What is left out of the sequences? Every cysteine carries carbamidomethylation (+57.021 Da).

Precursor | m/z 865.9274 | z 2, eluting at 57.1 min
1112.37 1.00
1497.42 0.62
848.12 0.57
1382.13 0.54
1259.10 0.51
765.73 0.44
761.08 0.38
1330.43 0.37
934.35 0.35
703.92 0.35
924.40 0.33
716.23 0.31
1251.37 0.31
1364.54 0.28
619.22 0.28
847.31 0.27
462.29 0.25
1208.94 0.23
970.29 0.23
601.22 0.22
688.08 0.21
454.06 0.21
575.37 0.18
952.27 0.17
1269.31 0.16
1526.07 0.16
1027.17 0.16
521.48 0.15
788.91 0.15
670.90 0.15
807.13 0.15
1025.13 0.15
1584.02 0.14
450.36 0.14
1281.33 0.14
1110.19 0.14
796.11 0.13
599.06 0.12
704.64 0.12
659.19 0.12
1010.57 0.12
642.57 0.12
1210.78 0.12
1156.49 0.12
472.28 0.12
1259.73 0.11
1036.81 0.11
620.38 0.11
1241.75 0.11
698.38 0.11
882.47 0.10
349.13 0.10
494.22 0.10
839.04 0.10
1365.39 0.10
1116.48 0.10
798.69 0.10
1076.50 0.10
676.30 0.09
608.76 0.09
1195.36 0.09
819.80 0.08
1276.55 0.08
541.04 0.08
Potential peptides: {"SLEAAFSTYGEILDSK": "99%"}
Mods: none
Elemental formula: C77H119N17O28
Calculated mass: 1729.8410 Da
Intensity explained: 50%
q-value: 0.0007
Observed mass: 1729.840 Da
Peak identities:
349.13,y3
454.06,b5-H2O
472.28,b5
575.37,y5
601.22,b6-H2O
619.22,b6
620.38,b6 M+1
688.08,b7-H2O
703.92,y6
761.08,y7
765.73,y14++
807.13,b8
924.40,y8
952.27,b9-H2O
970.29,b9
1025.13,y9
1027.17,b10
1112.37,y10
1156.49,b11
1251.37,b12-H2O
1269.31,b12
1330.43,y12
1364.54,b13-H2O
1365.39,b13-H2O M+1
1497.42,b14

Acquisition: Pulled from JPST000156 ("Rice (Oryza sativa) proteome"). Organism: Oryza sativa. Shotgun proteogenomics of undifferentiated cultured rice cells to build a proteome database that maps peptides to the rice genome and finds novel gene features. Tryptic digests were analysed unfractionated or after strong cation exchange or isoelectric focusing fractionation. Conditions of this sample: material: undifferentiated cultured cells; extract: tryptic digest; fraction: SCX flow-through. Proteins were proteolysed with trypsin. The spectra come from LTQ Orbitrap, and fragmentation was by CID. Fragment tolerance: 0.5 m/z.